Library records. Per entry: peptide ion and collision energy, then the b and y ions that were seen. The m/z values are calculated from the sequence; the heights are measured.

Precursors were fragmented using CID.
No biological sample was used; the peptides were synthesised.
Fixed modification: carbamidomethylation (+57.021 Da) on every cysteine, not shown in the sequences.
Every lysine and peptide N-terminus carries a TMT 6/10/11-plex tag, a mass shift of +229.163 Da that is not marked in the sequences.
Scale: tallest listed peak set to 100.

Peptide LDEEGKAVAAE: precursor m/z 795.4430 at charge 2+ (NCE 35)
• 343.254 <6> = b1
• 458.281 <29> = b2
• 460.240 <2> = y5
• 565.827 <23> = b6^2+
• 566.806 <4> = y9^2+
• 587.324 <22> = b3
• 601.345 <30> = b7^2+
• 624.319 <2> = y10^2+
• 650.879 <100> = b8^2+
• 686.398 <96> = b9^2+
• 716.366 <20> = b4
• 721.916 <67> = b10^2+
• 773.388 <14> = b5
• 817.498 <2> = y6
• 874.520 <14> = y7
• 1003.562 <7> = y8
• 1130.646 <2> = b6
• 1132.605 <17> = y9
• 1201.683 <1> = b7
• 1247.632 <8> = y10

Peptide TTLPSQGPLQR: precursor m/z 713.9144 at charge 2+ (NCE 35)
• 303.178 <5> = y2
• 331.218 <11> = b1
• 432.266 <29> = b2
• 513.314 <4> = y4
• 545.350 <44> = b3
• 570.336 <9> = y5
• 642.402 <1> = b4
• 698.394 <3> = y6
• 729.434 <6> = b5
• 785.426 <5> = y7
• 857.493 <13> = b6
• 882.479 <100> = y8
• 914.514 <14> = b7
• 995.563 <15> = y9
• 1096.611 <28> = y10
• 1124.651 <6> = b9
• 1252.710 <9> = b10

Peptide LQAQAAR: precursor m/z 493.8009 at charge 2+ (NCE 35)
• 175.119 <15> = y1
• 246.156 <1> = y2
• 317.193 <2> = y3
• 343.254 <7> = b1
• 445.252 <3> = y4
• 471.313 <100> = b2
• 516.289 <4> = y5
• 542.350 <5> = b3
• 644.347 <11> = y6
• 670.409 <14> = b4
• 741.446 <13> = b5
• 812.483 <40> = b6

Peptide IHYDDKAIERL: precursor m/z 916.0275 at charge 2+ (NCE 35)
• 288.203 <3> = y2
• 301.187 <3> = y5^2+
• 343.254 <14> = b1
• 417.246 <3> = y3
• 480.313 <15> = b2
• 530.330 <3> = y4
• 537.329 <3> = y7^2+
• 594.843 <3> = y8^2+
• 601.367 <8> = y5
• 615.848 <25> = b6^2+
• 643.377 <9> = b3
• 651.366 <11> = b7^2+
• 676.375 <3> = y9^2+
• 707.908 <5> = b8^2+
• 744.904 <14> = y10^2+
• 758.403 <63> = b4
• 772.430 <14> = b9^2+
• 850.480 <60> = b10^2+
• 873.430 <100> = b5
• 958.625 <86> = y6
• 1073.652 <58> = y7
• 1188.679 <8> = y8
• 1301.725 <3> = b7
• 1351.742 <8> = y9
• 1414.809 <2> = b8
• 1488.801 <15> = y10
• 1543.852 <5> = b9

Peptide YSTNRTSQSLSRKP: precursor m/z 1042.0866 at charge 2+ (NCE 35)
• 393.234 <3> = b1
• 473.328 <19> = y2
• 480.266 <3> = b2
• 566.338 <1> = y8^2+
• 581.313 <3> = b3
• 629.430 <3> = y3
• 684.359 <2> = b10^2+
• 695.356 <6> = b4
• 716.462 <7> = y4
• 727.875 <4> = b11^2+
• 802.458 <4> = y12^2+
• 805.926 <34> = b12^2+
• 829.546 <4> = y5
• 845.974 <7> = y13^2+
• 851.457 <10> = b5
• 916.578 <8> = y6
• 952.505 <9> = b6
• 984.555 <100> = b13^2+
• 1131.668 <17> = y8
• 1167.596 <4> = b8
• 1232.716 <9> = y9
• 1367.712 <5> = b10
• 1454.744 <1> = b11
• 1610.845 <9> = b12